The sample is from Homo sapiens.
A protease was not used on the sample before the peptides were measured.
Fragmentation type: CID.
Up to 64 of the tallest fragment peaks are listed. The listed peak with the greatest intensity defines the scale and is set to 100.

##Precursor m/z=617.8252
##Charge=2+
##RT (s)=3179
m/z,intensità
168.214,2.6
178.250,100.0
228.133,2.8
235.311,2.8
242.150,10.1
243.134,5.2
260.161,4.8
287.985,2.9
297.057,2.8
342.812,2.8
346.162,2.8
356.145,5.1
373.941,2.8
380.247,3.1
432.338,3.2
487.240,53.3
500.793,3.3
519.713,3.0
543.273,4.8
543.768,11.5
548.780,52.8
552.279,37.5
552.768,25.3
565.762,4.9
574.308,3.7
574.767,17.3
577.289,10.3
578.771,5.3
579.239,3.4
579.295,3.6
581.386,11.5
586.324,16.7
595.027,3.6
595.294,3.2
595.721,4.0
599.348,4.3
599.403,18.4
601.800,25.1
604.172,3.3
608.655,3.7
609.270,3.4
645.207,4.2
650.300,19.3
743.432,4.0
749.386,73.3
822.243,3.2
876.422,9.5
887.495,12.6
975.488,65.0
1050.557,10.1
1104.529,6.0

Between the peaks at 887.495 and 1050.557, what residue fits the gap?
Measured gap 163.062 versus residue mass 163.063: a match to tyrosine (Y).

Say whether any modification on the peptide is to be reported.
No modifications to list.

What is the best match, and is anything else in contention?
SPYGSDRLVQL [firm]

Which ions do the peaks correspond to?
b9	975.49
b10^2	552.28
y8	887.50
b10-NH3^2	543.77
y9	1050.56
y2-H2O	242.15
b8	876.42
y2-NH3	243.13
b10-H2O^2	543.27
y2	260.16
y10^2	574.31